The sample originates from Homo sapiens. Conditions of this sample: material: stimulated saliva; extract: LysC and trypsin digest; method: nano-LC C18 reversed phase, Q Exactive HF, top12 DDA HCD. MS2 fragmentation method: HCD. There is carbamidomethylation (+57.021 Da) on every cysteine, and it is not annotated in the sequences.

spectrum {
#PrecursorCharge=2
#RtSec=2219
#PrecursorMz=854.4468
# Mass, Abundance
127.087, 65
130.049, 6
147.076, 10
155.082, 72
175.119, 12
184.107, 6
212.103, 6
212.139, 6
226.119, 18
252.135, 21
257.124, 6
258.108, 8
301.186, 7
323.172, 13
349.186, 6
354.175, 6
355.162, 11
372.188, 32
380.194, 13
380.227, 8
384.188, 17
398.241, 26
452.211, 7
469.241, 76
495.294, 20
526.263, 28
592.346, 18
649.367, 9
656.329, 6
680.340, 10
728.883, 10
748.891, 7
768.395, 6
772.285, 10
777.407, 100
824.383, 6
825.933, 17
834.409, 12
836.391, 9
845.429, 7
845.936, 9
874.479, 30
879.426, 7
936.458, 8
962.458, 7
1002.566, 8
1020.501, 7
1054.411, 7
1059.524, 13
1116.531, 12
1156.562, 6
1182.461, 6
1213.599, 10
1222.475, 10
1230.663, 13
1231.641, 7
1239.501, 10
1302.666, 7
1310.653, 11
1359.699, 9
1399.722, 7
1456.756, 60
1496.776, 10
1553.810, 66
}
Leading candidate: GPPPQ(+0.98)GGNKPQGPPPPGK
How sure: 85%
Other contenders: GPPPQGGN(+0.98)KPQGPPPPGK (confidence 15%)
Formula: C76H118N22O23
Precursor error: +2.9 ppm
Backbone bonds with an ion: 12 of 17
Stretches of unproven order: G6-N8, P10-Q11, P16-K18
Ion assignments, assuming the first:
- y3, 301.19
- y4, 398.24
- y5, 495.29
- y6, 592.35
- y7, 649.37
- y9, 874.48
- y10, 1002.57
- y13, 1230.66
- y14, 1359.70
- y15, 1456.76
- y15++, 728.88
- y16, 1553.81
- y16++, 777.41
- y17++, 825.93
- b2, 155.08
- b3, 252.14
- b4, 349.19
- b9, 834.41
- b11, 1059.52
- b13, 1213.60
- b14, 1310.65
- y4-H2O, 380.23
- a2, 127.09
- prec-NH3++, 845.94
- internal-PQ, 226.12
- internal-PQGP, 380.19